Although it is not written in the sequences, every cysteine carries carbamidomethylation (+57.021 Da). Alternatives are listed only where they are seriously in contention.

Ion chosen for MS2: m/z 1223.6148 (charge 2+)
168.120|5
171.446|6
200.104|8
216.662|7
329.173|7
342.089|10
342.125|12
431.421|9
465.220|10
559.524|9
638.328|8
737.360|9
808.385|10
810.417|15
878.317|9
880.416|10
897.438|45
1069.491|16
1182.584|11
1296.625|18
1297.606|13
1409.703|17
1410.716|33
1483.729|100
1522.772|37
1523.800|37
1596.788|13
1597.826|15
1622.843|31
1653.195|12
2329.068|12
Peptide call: AEGFSGYLVIINLGDSPFASNFK [0.90]
Modifications: none; Chemical formula: C114H168N26O34; Monoisotopic mass: 2445.2216 Da; Cleavages seen: 7 of 22; Residues the ladder does not order: A1-V9, G14-D15, P17-K23
Fragment ions:
810.417 → y7
897.438 → y8
1069.491 → y10
1182.584 → y11
1296.625 → y12
1409.703 → y13
1522.772 → y14
880.416 → y8-NH3

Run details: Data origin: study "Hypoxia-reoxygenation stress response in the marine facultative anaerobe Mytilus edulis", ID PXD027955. The specimen is from Mytilus edulis. Experimental condition: material: digestive gland mitochondria; extract: phosphoprotein enrichment; treatment: hypoxia-reoxygenation (10 min anoxia, 15 min reoxygenation). Enzyme: trypsin. Analysis was carried out on Q Exactive.